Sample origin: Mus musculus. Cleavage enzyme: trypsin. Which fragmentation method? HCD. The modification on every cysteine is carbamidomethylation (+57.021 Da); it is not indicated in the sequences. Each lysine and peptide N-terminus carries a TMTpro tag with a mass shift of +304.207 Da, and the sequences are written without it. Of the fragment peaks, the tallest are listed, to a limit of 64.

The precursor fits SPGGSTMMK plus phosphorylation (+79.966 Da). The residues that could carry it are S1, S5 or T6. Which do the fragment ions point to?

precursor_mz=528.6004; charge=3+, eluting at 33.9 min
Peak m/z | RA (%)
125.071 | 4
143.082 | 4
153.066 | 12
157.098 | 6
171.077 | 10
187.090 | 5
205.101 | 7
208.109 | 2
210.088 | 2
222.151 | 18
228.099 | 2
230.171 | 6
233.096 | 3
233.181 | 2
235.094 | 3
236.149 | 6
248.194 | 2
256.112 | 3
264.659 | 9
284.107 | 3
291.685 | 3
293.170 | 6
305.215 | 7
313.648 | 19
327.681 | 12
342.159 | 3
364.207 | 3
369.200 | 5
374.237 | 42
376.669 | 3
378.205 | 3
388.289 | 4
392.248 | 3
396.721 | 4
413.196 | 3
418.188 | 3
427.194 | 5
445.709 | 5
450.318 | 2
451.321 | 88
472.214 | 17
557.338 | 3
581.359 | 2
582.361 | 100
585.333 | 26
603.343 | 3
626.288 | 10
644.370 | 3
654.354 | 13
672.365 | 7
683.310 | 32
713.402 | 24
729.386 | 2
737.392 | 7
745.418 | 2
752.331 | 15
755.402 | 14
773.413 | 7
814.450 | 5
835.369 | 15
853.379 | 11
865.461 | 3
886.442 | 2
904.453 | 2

b1 at 472.214, b3 at 626.288 and b4 at 683.310 can be explained by S1 but not by S5. When tested against b1 at 472.214, b3 at 626.288 and b4 at 683.310, the placement at S1 holds and the placement at T6 does not. S1 bears the modification, and the peptide is S(ph)PGGSTMMK.

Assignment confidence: 99%
Fragment matches:
205.10,int TM-CO
233.10,int TM
291.69,y2²⁺
305.22,whole tag
451.32,y1
472.21,b1
582.36,y2
585.33,b4-H3PO4
626.29,b3
672.37,b5-H3PO4
683.31,b4
713.40,y3
752.33,b5-H2O
773.41,b6-H3PO4
814.45,y4
853.38,b6-H2O
904.45,b7-H3PO4